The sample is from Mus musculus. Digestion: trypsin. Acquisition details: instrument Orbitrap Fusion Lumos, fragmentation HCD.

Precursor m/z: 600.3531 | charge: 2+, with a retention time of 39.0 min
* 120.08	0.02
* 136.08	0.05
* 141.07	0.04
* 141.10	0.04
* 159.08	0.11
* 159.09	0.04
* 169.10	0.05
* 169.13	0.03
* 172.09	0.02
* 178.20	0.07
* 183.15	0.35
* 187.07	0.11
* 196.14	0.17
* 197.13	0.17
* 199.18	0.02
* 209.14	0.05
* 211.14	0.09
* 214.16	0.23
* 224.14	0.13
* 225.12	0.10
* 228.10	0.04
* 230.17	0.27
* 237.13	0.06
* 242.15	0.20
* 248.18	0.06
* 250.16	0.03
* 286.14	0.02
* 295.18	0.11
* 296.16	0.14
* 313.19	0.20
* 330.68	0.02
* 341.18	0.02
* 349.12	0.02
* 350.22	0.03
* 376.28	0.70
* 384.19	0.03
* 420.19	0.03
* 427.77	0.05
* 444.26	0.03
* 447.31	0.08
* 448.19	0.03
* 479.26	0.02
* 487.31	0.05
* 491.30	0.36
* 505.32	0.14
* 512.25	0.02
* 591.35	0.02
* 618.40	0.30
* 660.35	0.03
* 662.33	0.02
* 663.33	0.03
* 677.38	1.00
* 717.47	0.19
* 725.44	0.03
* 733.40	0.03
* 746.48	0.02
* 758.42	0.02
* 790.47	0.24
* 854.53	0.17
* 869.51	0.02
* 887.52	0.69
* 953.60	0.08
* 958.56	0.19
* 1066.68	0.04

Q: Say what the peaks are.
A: 376.28 (y1), 491.30 (y2), 677.38 (y3), 790.47 (y4), 887.52 (y5), 444.26 (y5^2+), 958.56 (y6), 242.15 (b2), 313.19 (b3), 660.35 (y3-17), 869.51 (y5-18), 224.14 (b2-18), 225.12 (b2-17), 295.18 (b3-18), 296.16 (b3-17), 505.32 (b5-18), 214.16 (a2), 591.35 (p-18^2+), 141.10 (AP-28 internal), 169.10 (AP internal), 183.15 (PI-28 internal), 211.14 (PI internal), 512.25 (PIWD internal), 159.09 (W immonium), 230.17 (tag ion)

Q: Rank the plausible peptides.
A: QLAPIWDK(tmt) (99%)

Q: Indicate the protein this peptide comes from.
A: Protein disulfide-isomerase (P4hb, P09103), residues 404 to 411.